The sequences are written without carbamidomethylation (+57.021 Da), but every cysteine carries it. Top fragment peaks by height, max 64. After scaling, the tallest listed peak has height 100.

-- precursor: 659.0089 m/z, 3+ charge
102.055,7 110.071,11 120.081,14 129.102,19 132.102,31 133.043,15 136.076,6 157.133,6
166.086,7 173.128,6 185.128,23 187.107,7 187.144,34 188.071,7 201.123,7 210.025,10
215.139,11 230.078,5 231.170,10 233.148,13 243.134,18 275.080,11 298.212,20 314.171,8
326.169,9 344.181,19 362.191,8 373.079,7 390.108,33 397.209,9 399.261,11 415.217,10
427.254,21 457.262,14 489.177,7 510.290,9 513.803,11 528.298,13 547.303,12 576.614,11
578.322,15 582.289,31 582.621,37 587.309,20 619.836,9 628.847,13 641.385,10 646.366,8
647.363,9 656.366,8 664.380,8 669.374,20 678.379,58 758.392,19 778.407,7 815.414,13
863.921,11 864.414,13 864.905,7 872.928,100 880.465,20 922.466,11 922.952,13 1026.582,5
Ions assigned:
- 132.102: y1
- 231.170: y2
- 656.366: b5
- 457.262: b7++
- 1026.582: b8
- 513.803: b8++
- 578.322: b9++
- 628.847: b10++
- 678.379: b11++
- 758.392: b12++
- 815.414: b13++
- 872.928: b14++
- 922.466: b15++
- 619.836: b10-H2O++
- 669.374: b11-H2O++
- 863.921: b14-H2O++
- 864.414: b14-NH3++
- 326.169: internal LET-H2O
- 344.181: internal LET
- 390.108: internal CND
- 489.177: internal VCND
- 102.055: immonium E
- 133.043: immonium C(cam)
Call: REKIEKELETVCNDVL
Conf.: 0.99
Next best: none
Mods: only the fixed ones
Chemical formula: C83H143N23O30S
Bonds covered: 10 of 15
Protein: 14-3-3 protein eta (YWHAH, Q04917)
Residues: 86-101

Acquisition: The sample under study is from Homo sapiens. Recorded for this sample: material: prefrontal cortex, sarkosyl-insoluble filament extract; clinical group: FTLD-TDP type C; extract: sarkosyl-insoluble, chymotrypsin digest; fraction: 1. The digesting enzyme was chymotrypsin. Fragment spectra were generated by HCD and measured on Q Exactive Plus.